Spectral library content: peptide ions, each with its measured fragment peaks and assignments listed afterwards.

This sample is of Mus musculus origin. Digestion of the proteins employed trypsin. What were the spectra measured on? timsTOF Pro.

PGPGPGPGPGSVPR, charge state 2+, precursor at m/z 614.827
309.156=0.02 <b4>
409.219=0.05
445.219=0.01 <b6-H2O>
515.289=0.01 <y5>
522.302=0.05
571.271=0.01
590.349=0.02
593.337=0.06
610.333=0.01
612.346=0.04 <y6>
632.296=0.01
662.364=0.03
669.367=0.02 <y7>
680.371=0.04
705.341=0.01
721.372=0.01
726.700=0.01
727.035=0.02
727.368=0.01
737.386=0.02
766.420=0.09 <y8>
770.365=0.01
797.066=0.01
805.419=0.01
813.396=0.01
823.443=0.04 <y9>
826.409=0.02
831.956=0.02
850.459=0.01
920.494=0.15 <y10>
925.437=0.02
958.465=0.02
977.518=0.09 <y11>
1056.562=0.02 <y12-H2O>
1074.568=0.28 <y12>
1097.574=0.01
1113.575=0.02 <y13-H2O>
1119.568=0.01
1131.596=0.17 <y13>
1199.576=0.01
1210.626=0.05
1228.644=1.00 <parent>
1410.676=0.01
1420.768=0.04
1504.742=0.01
1533.836=0.02
1593.798=0.02
1902.011=0.01
2178.081=0.03
Certainty: 99%

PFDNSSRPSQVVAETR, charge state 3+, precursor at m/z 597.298
276.167=0.01 <y2>
476.246=0.02 <y4>
575.314=0.02 <y5>
674.386=0.01 <y6>
804.368=0.01 <b7>
986.521=0.02 <y9>
1116.500=0.02 <b10>
1215.574=0.02 <b11>
1229.656=0.02 <y11>
1314.646=0.01 <b12>
1316.686=0.05 <y12>
1430.734=0.10 <y13>
1514.717=0.02 <b14>
1528.736=0.02 <y14-NH3>
1545.760=0.37 <y14>
1555.733=0.01
1675.791=0.02 <y15-NH3>
1692.826=0.37 <y15>
1703.795=0.01
1772.859=0.08
1789.882=1.00 <parent>
Certainty: 99%

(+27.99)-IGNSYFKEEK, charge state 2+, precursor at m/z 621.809
276.165=0.02
313.150=0.01 <b3>
332.198=0.03
376.196=0.03
382.173=0.06 <b4-H2O>
385.226=0.02
387.189=0.07 <y3-H2O>
400.187=0.07 <b4>
405.198=0.07 <y3>
412.209=0.01
431.215=0.01
453.205=0.01
459.265=0.02
497.228=0.01
500.214=0.03
518.226=0.04
521.312=0.01
525.218=0.04
527.232=0.02
533.292=0.10 <y4>
543.270=0.05
545.237=0.03 <b5-H2O>
546.220=0.06 <b5-NH3>
552.249=0.03
560.264=0.03
568.272=0.03
574.288=0.02
589.274=0.02
598.318=0.02
604.283=0.06
613.300=0.07 <parent-NH3^2+>
637.308=0.02
649.301=0.02
655.308=0.03
660.361=0.02
662.351=0.02 <y5-H2O>
671.347=0.16
680.362=0.20 <y5>
690.345=0.01
692.310=0.02 <b6-H2O>
699.333=0.01
706.325=0.01
710.314=0.02 <b6>
711.347=0.01
713.373=0.01
724.327=0.01
731.284=0.02
739.316=0.02
756.358=0.02
767.329=0.04
785.354=0.02
792.354=0.02
797.359=0.07
799.444=0.08
809.402=0.01
826.396=0.02 <y6-NH3>
835.428=0.01
837.418=0.01
843.427=0.15 <y6>
847.395=0.01
855.432=0.03
865.414=0.02
868.397=0.14
870.393=0.02
872.421=0.02
881.402=0.03
886.396=0.02
888.450=0.02
893.462=0.01
900.416=0.02
902.464=0.01
911.437=0.01
912.534=0.04
921.494=0.02
930.464=0.29 <y7>
932.439=0.02
949.444=0.02 <b8-H2O>
950.430=0.03 <b8-NH3>
966.540=0.02
967.459=0.07 <b8>
981.486=0.06
983.563=0.09
985.502=0.01
991.478=0.02
1004.555=0.01
1027.478=0.03 <y8-NH3>
1029.503=0.02
1044.505=0.06 <y8>
1083.516=0.04 <y9-H2O>
1094.622=0.05
1096.505=0.03 <b9>
1101.519=0.09 <y9>
1114.572=0.03
1224.588=0.32
1226.576=0.04
1231.655=0.02
1242.601=1.00 <parent>
1472.753=0.02
1553.768=0.04
1567.694=0.03
Certainty: 90%

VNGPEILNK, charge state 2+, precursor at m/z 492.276
261.158=0.02 <y2>
284.124=0.03 <GPE internal>
337.174=0.02
340.189=0.03 <PEI internal>
351.195=0.02
363.133=0.05
374.239=0.12 <y3>
381.143=0.07
391.749=0.02
397.207=0.03 <GPEI internal>
398.184=0.02
401.212=0.02
402.248=0.03
448.222=0.03
453.213=0.02
455.241=0.03
462.211=0.04
477.196=0.06
487.324=0.17 <y4>
494.221=0.08
504.275=0.12
510.292=0.07
520.264=0.02
537.303=0.11
549.319=0.03
565.297=0.09
568.838=0.02
575.276=0.02
579.309=0.06
583.310=0.02
589.301=0.05
592.307=0.02 <b6-H2O>
593.296=0.06 <b6-NH3>
596.337=0.03
598.357=0.08 <y5-H2O>
601.331=0.03
606.330=0.05
610.281=0.02
616.366=0.17 <y5>
618.302=0.07
622.313=0.03
624.331=0.06
626.340=0.04
629.318=0.05
633.323=0.12
635.320=0.03
642.355=0.03
644.322=0.04
645.339=0.03
654.396=0.04
661.328=0.05
663.342=0.04
677.387=0.02
685.366=0.03
694.372=0.02
695.379=0.07
696.394=0.02 <y6-NH3>
700.363=0.03
705.353=0.02
706.379=0.06 <b7-NH3>
713.416=0.46 <y6>
715.344=0.02
722.332=0.03
728.392=0.03
730.374=0.27
735.397=0.02
737.355=0.02
753.425=0.03
755.389=0.03
757.354=0.04
770.439=1.00 <y7>
774.400=0.03
780.426=0.02
781.426=0.05
801.407=0.05
803.381=0.04
807.444=0.02
812.452=0.02
816.431=0.14
820.366=0.03
823.360=0.02
839.375=0.03
849.440=0.19
858.433=0.11
867.457=0.25 <y8-NH3>
869.391=0.08
871.377=0.05
872.403=0.02
884.482=0.52 <y8>
885.474=0.15
887.483=0.04
889.472=0.02
895.464=0.05
919.431=0.05
939.510=0.05
951.424=0.05
959.406=0.06
965.540=0.20
968.498=0.21
1013.498=0.03
Certainty: 99%

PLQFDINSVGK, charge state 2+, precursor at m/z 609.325
277.127=0.02
339.205=0.07 <b3>
346.136=0.02
373.155=0.02
376.143=0.02
390.231=0.03 <y4>
391.168=0.05
398.257=0.02
409.241=0.02
412.197=0.02
418.246=0.03
445.221=0.02
452.222=0.02
456.246=0.01
458.253=0.04
460.280=0.03
463.226=0.02
468.247=0.02
486.266=0.04 <b4>
488.244=0.03
504.275=0.07 <y5>
509.246=0.04
538.287=0.03
556.286=0.05
559.278=0.02
560.274=0.03
561.793=0.04
568.270=0.03
585.360=0.03
592.306=0.02
601.303=0.11 <b5>
603.293=0.02
617.363=0.11 <y6>
619.350=0.02
623.319=0.02
625.320=0.08
632.345=0.02
639.308=0.03
642.382=0.02
648.320=0.02
660.350=0.03
670.299=0.04
686.380=0.03
688.308=0.03
696.338=0.05
699.401=0.06
705.328=0.02
712.378=0.04
713.384=0.06
715.329=0.02
716.340=0.03
731.353=0.02
732.389=0.18 <y7>
745.423=0.02
746.399=0.06
762.447=0.02
768.387=0.03
772.391=0.20
786.381=0.02
788.406=0.02
793.423=0.06
795.400=0.03
802.370=0.02
804.385=0.02
811.404=0.03 <b7-NH3>
826.463=0.03
828.426=0.02 <b7>
844.454=0.03
846.473=0.10
849.387=0.02
856.429=0.02
862.415=0.03
873.494=0.02
879.456=0.34 <y8>
885.468=0.02
889.480=0.02
897.439=0.02 <b8-H2O>
899.453=0.03
906.506=0.08
915.458=0.03 <b8>
919.458=0.05
925.426=0.02
929.485=0.03
940.492=0.02
941.490=0.11
972.564=0.02
973.513=0.05
975.478=0.15
989.505=0.11 <y9-H2O>
990.495=0.11 <y9-NH3>
996.503=0.02 <b9-H2O>
1007.517=0.34 <y9>
1047.518=0.04
1104.542=0.13
1120.598=0.11 <y10>
1122.592=0.04
1199.658=0.10
1217.677=1.00
1373.612=0.03
1701.885=0.02
Certainty: 90%